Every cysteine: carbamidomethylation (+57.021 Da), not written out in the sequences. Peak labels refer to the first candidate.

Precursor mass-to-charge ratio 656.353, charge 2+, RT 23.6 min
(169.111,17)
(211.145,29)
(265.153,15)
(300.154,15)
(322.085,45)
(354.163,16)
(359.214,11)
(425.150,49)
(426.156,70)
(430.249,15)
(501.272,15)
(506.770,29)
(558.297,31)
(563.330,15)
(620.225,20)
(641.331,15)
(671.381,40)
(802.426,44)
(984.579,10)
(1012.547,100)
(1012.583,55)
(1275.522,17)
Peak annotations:
internal-IP: 211.145
b3: 300.154
y5: 501.272
y10 2+: 506.770
y6: 558.297
y11 2+: 563.330
b6: 641.331
y7: 671.381
y8: 802.426
y10: 1012.547
Possible sequences:
#1 ADIPIMLGAEGPK - firm, 99%
Modifications: none; Matched intensity: 50%; Neutral mass: 1310.691 Da; Residues the ladder does not order: A1-D2, P4-I5, A9-K13

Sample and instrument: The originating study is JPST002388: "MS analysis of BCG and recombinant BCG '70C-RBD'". The sample: organism: Mycobacterium bovis BCG; medium: Sauton medium; extract: SDS-PAGE gel band, in-gel trypsin digest. Digestion protease: trypsin. Spectra from TripleTOF 5600.